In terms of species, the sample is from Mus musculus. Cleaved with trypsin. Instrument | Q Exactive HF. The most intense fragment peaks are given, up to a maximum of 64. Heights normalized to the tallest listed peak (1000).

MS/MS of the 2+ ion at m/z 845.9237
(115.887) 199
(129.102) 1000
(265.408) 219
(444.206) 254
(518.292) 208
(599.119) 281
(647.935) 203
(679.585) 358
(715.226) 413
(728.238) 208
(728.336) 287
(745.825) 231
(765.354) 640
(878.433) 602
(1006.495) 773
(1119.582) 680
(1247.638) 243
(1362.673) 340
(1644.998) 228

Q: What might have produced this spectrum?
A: AEKDQLQLSC(cam)TELR [very strong]

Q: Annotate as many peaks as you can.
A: b4+ 444.21, y4+ 518.29, y6+ 765.35, y7+ 878.43, y8+ 1006.50, y9+ 1119.58, y10+ 1247.64, y11+ 1362.67